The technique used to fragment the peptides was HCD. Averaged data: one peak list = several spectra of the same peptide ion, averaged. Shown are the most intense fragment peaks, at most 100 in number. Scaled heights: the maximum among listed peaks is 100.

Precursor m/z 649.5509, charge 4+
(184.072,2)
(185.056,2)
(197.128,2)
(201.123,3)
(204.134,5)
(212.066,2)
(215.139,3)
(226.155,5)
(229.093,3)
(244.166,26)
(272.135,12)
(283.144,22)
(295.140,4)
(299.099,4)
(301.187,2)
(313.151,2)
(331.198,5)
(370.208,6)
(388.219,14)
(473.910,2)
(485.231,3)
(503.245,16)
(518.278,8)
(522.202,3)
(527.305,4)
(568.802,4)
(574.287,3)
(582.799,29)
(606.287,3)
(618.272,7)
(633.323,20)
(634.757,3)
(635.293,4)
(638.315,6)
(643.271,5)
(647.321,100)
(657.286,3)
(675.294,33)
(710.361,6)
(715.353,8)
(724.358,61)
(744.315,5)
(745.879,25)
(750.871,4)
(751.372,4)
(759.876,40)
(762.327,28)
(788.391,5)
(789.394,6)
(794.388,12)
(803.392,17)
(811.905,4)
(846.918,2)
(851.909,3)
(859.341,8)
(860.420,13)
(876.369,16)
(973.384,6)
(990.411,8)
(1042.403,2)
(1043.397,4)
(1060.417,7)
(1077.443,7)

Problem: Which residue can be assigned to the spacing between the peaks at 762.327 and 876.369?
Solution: A residue mass of 114.043, that of asparagine (N), matches the observed gap of 114.042.

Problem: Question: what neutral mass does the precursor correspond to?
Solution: A neutral mass of 2594.174 Da follows from (m/z − 1.00728) × 4.

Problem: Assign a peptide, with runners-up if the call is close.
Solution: {"RDVRPPAGWEEPGASNNSGDN[+0.9840]GSPK": "high"}

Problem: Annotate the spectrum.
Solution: 244.17 = y2, 331.20 = y3, 388.22 = y4, 503.25 = y5, 618.27 = y6, 675.29 = y7, 762.33 = y8, 876.37 = y9, 990.41 = y10, 1077.44 = y11, 272.14 = b2, 527.31 = b4, 518.28 = b9^2, 582.80 = b10^2, 647.32 = b11^2, 724.36 = b13^2, 759.88 = b14^2, 803.39 = b15^2, 860.42 = b16^2, 226.16 = y2-H2O, 370.21 = y4-H2O, 485.23 = y5-H2O, 657.29 = y7-H2O, 744.32 = y8-H2O, 859.34 = y9-NH3, 973.38 = y10-NH3, 1060.42 = y11-NH3, 643.27 = y14-NH3^2, 574.29 = b10-NH3^2, 638.32 = b11-H2O^2, 715.35 = b13-H2O^2, 750.87 = b14-H2O^2, 794.39 = b15-H2O^2, 229.09 = int NN, 313.15 = int PGAS, 751.37 = b14-H2O^2 M+1

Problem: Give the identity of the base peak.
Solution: That's b11^2 at m/z 647.321, in other words the first 11 residues (RDVRPPAGWEE), charge 2+.

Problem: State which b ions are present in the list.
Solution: b2, b4, b9, b10, b11, b13, b14, b15 and b16.

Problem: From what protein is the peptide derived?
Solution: ATP-dependent zinc metalloprotease FtsH (ftsH, P0AAI3), residues 596 to 620.